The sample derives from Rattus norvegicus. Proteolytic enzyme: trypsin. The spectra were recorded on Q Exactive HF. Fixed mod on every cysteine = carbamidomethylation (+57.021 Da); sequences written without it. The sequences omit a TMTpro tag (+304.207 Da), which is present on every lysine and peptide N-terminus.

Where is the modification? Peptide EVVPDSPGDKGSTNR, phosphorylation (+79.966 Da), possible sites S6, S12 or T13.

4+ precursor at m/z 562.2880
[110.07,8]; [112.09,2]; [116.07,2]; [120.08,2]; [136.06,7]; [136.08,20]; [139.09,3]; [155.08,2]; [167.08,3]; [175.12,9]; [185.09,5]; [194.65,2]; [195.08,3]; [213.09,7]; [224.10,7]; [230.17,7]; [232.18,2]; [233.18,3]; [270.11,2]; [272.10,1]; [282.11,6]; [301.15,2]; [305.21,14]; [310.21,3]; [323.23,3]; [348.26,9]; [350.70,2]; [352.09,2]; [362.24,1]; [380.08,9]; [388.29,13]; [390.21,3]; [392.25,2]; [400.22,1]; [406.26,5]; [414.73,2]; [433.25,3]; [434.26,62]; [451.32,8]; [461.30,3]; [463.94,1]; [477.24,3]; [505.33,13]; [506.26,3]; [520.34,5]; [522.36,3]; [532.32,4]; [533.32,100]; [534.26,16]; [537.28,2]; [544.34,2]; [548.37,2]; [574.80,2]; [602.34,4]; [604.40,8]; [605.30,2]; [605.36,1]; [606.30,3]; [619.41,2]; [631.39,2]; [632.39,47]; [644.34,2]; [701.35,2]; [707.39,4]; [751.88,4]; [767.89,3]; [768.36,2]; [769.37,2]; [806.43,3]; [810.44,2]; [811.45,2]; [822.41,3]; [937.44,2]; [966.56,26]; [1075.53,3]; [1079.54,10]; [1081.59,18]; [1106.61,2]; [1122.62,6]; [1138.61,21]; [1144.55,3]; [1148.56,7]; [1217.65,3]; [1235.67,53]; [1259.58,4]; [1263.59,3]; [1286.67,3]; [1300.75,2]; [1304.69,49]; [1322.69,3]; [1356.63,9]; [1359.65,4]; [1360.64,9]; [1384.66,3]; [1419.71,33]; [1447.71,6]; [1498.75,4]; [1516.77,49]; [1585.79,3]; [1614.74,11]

With the modification on S6 there is a fit to y6+ at 966.56, y8+ at 1138.61 and y9+ at 1235.67; with it on S12 there is not. The ion evidence from y6+ at 966.56, y8+ at 1138.61 and y9+ at 1235.67 matches a modified S6 and not a modification on T13. The modified residue is S6: EVVPDS(ph)PGDKGSTNR.

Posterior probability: 0.99
Fragment assignments: y1+ 175.12 | y3+ 390.21 | y4+ 477.24 | y5+ 534.26 | y6+ 966.56 | y7+ 1081.59 | y8+ 1138.61 | y9+ 1235.67 | y12+ 1614.74 | b1+ 434.26 | b2+ 533.32 | b3+ 632.39 | y9-H2O+ 1217.65 | y10-H3PO4+ 1304.69 | y10-H2O+ 1384.66 | y11-H3PO4+ 1419.71 | y12-H3PO4+ 1516.77 | a1+ 406.26 | a2+ 505.33 | a3+ 604.40 | internal PG 155.08 | internal PD-CO 185.09 | internal PD 213.09 | internal PGD 270.11 | internal PDS(ph) 380.08 | internal GDK 605.36 | imm R-NH3 112.09 | whole tag 305.21